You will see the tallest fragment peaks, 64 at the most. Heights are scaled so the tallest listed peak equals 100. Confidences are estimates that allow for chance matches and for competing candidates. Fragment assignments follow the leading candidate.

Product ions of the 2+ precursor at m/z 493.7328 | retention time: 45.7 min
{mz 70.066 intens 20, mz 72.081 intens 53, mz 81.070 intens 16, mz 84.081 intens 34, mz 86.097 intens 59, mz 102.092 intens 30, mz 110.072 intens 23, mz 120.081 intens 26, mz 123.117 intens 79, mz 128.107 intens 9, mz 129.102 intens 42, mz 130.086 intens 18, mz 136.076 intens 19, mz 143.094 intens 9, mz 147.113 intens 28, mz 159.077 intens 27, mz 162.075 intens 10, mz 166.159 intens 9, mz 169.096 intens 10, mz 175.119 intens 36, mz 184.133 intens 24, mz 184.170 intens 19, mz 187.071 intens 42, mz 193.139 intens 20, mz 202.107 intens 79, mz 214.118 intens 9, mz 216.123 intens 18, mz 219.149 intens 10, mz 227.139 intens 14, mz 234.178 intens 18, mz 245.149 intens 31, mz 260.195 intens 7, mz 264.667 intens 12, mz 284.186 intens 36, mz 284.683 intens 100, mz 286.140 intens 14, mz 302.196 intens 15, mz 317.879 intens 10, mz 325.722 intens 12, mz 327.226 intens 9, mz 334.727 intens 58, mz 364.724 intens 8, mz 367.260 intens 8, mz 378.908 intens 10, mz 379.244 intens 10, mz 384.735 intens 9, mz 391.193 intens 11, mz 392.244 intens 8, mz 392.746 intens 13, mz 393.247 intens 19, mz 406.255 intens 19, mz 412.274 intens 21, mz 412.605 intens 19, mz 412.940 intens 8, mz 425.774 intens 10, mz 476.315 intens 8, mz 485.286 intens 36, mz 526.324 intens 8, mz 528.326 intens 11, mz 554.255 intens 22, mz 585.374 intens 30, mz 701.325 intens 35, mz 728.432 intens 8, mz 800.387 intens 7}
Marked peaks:
175.119 → y1 +R
391.193 → y3 +TD
554.255 → y4 +Y
701.325 → y5 +F
800.387 → y6 +V
187.071 → b2 +DA
286.140 → b3 +V
159.077 → a2
72.081 → immonium V
120.081 → immonium F
136.076 → immonium Y
Peptide candidates: {"DAVFYTDR": "secure, 99%"}
Modifications: none; Calculated monoisotopic mass: 985.4505 Da; Precursor error: +0.5 ppm; Share of listed intensity explained: 20%; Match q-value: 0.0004; Protein: Vacuolar protein sorting 13D (Vps13d, B1ART2); Position in protein: 349-356; Measured neutral mass: 985.451 Da; Order not shown by the fragments: D1-A2, T6-D7

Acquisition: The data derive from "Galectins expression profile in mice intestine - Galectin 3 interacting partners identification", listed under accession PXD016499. The origin of the sample is Mus musculus. Conditions of this sample: strain: C57BL/6; material: jejunum enterocytes. The enzyme used for digestion was trypsin. Fragmentation by HCD.